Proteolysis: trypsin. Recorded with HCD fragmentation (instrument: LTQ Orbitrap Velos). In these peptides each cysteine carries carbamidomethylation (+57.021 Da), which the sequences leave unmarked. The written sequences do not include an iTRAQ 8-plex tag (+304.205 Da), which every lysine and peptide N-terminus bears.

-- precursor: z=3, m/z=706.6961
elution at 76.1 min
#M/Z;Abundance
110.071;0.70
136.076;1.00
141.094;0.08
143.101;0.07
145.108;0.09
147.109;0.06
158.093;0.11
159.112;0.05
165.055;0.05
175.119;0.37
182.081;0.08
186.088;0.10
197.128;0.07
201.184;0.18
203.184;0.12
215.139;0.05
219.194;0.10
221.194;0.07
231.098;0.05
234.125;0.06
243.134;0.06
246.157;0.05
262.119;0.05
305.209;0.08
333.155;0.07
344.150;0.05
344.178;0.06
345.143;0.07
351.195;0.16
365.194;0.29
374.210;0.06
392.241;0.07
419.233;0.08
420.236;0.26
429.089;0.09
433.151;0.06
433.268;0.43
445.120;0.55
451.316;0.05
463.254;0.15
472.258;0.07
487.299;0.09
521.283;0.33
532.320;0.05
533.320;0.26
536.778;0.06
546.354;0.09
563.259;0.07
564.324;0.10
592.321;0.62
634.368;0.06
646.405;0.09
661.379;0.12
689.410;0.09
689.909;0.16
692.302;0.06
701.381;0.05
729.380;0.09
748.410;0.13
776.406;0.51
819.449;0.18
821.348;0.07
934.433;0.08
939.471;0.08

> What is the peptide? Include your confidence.
QLDDYSSSVANFLQAR (99%)

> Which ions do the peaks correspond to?
136.076: Imm-Y, 158.093: y1-NH3, 175.119: y1, 246.157: y2, 305.209: intact tag, 333.155: internal ANF, 344.150: internal LDD, 374.210: y3, 433.268: b1, 487.299: y4, 546.354: b2, 634.368: y5, 661.379: b3, 748.410: y6, 776.406: b4, 819.449: y7, 939.471: b5

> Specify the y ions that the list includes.
y1, y2, y3, y4, y5, y6 and y7.